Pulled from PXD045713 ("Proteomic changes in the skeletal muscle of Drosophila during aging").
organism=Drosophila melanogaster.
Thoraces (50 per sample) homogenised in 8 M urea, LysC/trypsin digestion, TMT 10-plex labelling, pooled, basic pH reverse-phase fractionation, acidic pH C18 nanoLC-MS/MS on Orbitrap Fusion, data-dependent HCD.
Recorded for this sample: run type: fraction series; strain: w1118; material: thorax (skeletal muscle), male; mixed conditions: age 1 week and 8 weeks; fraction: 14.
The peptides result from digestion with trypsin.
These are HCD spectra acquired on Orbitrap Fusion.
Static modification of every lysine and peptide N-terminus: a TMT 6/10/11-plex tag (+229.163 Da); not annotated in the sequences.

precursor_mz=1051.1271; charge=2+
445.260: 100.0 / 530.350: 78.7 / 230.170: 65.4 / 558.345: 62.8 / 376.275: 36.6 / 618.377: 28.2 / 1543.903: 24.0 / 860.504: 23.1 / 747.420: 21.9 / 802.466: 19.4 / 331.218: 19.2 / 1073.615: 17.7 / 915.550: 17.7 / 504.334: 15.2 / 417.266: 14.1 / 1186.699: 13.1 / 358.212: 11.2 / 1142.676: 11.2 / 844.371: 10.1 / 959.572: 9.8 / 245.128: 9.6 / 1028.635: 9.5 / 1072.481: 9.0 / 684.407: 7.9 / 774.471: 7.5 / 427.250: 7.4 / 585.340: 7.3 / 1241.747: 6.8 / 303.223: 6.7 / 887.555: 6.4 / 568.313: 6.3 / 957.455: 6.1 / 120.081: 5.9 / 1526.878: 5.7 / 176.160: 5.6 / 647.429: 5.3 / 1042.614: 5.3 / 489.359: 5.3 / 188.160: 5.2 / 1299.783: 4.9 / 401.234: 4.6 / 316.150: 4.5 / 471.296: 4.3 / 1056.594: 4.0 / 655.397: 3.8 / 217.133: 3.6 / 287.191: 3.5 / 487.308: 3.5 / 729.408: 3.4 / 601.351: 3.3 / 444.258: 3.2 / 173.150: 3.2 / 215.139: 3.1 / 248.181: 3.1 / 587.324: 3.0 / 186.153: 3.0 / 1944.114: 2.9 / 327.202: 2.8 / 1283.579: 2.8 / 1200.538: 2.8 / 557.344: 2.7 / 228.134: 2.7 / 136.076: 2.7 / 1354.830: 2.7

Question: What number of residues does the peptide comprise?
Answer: 14 residues.

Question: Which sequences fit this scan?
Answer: TNIPFLLNVLENQK
Chance of being right: 99%
Alternative assignments: none in contention

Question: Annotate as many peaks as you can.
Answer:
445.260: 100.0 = b2 / 530.350: 78.7 = a3 / 230.170: 65.4 = cleaved tag / 558.345: 62.8 = b3 / 376.275: 36.6 = y1 / 618.377: 28.2 = y3 / 1543.903: 24.0 = y11 / 860.504: 23.1 = y5 / 747.420: 21.9 = y4 / 802.466: 19.4 = b5 / 331.218: 19.2 = b1 / 1073.615: 17.7 = y7 / 915.550: 17.7 = b6 / 504.334: 15.2 = y2 / 417.266: 14.1 = a2 / 1186.699: 13.1 = y8 / 358.212: 11.2 = int(IPF) / 1142.676: 11.2 = b8 / 844.371: 10.1 = n/a / 959.572: 9.8 = y6 / 245.128: 9.6 = int(PF) / 1028.635: 9.5 = b7 / 1072.481: 9.0 = n/a / 684.407: 7.9 = int(PFLLNV) / 774.471: 7.5 = a5 / 427.250: 7.4 = b2-H2O / 585.340: 7.3 = y8-NH3++ / 1241.747: 6.8 = b9 / 303.223: 6.7 = a1 / 887.555: 6.4 = a6 / 568.313: 6.3 = n/a / 957.455: 6.1 = n/a / 120.081: 5.9 = immonium F / 1526.878: 5.7 = y11-NH3 / 176.160: 5.6 = n/a / 647.429: 5.3 = n/a / 1042.614: 5.3 = p-NH3++ / 489.359: 5.3 = n/a / 188.160: 5.2 = n/a / 1299.783: 4.9 = y9 / 401.234: 4.6 = n/a / 316.150: 4.5 = n/a / 471.296: 4.3 = int(IPFL) / 1056.594: 4.0 = y7-NH3 / 655.397: 3.8 = b4 / 217.133: 3.6 = int(PF-CO) / 287.191: 3.5 = n/a / 487.308: 3.5 = y2-NH3 / 729.408: 3.4 = y4-H2O / 601.351: 3.3 = y3-NH3 / 444.258: 3.2 = n/a / 173.150: 3.2 = n/a / 215.139: 3.1 = n/a / 248.181: 3.1 = n/a / 587.324: 3.0 = n/a / 186.153: 3.0 = n/a / 1944.114: 2.9 = n/a / 327.202: 2.8 = int(LNV) / 1283.579: 2.8 = n/a / 1200.538: 2.8 = n/a / 557.344: 2.7 = n/a / 228.134: 2.7 = int(NI) / 136.076: 2.7 = n/a / 1354.830: 2.7 = b10

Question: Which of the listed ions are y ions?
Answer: y1, y2, y3, y4, y5, y6, y7, y8, y9 and y11.

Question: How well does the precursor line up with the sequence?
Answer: Computed m/z 1051.1247, giving +2.3 ppm error.

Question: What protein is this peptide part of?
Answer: Pyruvate carboxylase (Pcb, Q0E9E2), residues 459 to 472.

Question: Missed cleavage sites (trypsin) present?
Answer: The peptide contains none.